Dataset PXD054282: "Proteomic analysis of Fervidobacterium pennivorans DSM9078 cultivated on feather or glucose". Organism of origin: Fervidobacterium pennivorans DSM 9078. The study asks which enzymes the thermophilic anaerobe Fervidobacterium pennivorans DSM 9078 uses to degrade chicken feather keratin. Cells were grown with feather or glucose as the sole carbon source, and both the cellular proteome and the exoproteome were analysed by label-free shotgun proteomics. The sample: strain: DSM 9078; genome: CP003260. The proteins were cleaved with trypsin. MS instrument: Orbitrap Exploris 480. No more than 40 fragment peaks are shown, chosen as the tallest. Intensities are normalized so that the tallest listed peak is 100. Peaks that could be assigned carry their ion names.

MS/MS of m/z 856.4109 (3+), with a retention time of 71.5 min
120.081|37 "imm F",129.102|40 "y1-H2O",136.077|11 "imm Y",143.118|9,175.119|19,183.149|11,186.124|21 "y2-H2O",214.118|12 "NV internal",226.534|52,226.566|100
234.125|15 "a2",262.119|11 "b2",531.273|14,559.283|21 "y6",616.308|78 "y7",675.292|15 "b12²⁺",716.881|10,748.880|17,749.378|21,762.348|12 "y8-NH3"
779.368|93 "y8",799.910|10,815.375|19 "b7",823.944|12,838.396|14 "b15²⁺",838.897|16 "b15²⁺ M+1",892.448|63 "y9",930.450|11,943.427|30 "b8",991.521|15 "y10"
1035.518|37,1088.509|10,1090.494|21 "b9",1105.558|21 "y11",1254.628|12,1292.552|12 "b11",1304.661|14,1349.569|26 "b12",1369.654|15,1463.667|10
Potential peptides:
- NFSEHTVQFSDGINVIYGPNGSGK: high
Modifications: none | Formula: C113H167N31O38 | Theoretical neutral mass: 2566.2088 Da | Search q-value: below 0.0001 | Neutral mass: 2566.211 Da | Order taken from the database: N1-F2, S3-V7, S10-D11, P19-K24